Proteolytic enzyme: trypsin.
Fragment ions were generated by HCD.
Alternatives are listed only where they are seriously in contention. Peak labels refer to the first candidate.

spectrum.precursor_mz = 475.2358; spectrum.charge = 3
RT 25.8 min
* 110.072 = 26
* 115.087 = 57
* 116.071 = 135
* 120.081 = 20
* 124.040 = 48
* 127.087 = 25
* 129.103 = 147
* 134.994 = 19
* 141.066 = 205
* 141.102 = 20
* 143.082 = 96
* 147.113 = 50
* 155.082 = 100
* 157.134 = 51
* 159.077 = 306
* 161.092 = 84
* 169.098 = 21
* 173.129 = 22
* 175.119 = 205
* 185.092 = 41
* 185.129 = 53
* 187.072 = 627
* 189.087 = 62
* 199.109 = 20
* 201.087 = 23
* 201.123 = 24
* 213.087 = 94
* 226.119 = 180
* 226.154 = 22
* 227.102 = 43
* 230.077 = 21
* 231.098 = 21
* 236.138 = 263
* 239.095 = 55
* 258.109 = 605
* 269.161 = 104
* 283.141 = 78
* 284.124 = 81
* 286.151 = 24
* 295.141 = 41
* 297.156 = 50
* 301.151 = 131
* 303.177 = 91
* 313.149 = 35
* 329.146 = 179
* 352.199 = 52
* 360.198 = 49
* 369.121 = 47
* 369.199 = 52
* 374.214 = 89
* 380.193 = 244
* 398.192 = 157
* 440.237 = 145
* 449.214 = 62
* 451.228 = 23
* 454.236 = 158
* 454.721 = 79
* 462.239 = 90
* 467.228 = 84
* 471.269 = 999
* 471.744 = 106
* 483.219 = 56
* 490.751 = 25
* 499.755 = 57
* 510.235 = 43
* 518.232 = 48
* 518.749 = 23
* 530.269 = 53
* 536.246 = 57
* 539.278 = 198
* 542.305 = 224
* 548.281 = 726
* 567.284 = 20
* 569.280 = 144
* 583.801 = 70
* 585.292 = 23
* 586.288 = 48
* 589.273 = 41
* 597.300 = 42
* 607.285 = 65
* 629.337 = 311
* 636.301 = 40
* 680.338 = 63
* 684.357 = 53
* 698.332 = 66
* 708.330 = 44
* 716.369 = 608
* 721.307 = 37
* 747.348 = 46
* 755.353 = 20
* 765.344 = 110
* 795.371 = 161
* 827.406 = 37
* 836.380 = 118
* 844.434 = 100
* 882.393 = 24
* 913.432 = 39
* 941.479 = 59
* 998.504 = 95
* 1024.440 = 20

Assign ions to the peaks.
| m/z | ion |
|---|---|
| 175.12 | y1 |
| 303.18 | y2 |
| 374.21 | y3 |
| 471.27 | y4 |
| 236.14 | y4^2+ |
| 542.31 | y5 |
| 629.34 | y6 |
| 716.37 | y7 |
| 844.43 | y8 |
| 941.48 | y9 |
| 998.50 | y10 |
| 499.76 | y10^2+ |
| 548.28 | y11^2+ |
| 583.80 | y12^2+ |
| 187.07 | b2 |
| 258.11 | b3 |
| 329.15 | b4 |
| 483.22 | b6 |
| 708.33 | b8 |
| 795.37 | b9 |
| 882.39 | b10 |
| 286.15 | y2-NH3 |
| 454.24 | y4-NH3 |
| 827.41 | y8-NH3 |
| 462.24 | y9-H2O^2+ |
| 490.75 | y10-H2O^2+ |
| 539.28 | y11-H2O^2+ |
| 159.08 | a2 |
| 301.15 | a4 |
| 680.34 | a8 |
| 115.09 | internal AA-CO |
| 127.09 | internal PG-CO |
| 141.10 | internal AP-CO |
| 143.08 | internal AA |
| 155.08 | internal PG |
| 169.10 | internal AP |
| 201.09 | internal EA |
| 226.12 | internal PQ |
| 283.14 | internal GPQ |
| 295.14 | internal PQS-H2O |
| 297.16 | internal PAQ |
| 313.15 | internal PQS |
| 380.19 | internal PGPQ |
| 467.23 | internal PGPQS |

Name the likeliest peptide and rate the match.
GEAAPGPQSSAPAQR (very strong)

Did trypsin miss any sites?
No missed sites.

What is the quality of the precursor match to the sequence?
Compared with the calculated m/z (475.2357), the error amounts to +0.3 ppm.

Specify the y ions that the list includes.
y1, y2, y3, y4, y5, y6, y7, y8, y9, y10, y11 and y12.

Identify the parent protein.
Protein phosphatase 1 regulatory subunit 15A (PPP1R15A, O75807), residues 282 to 296.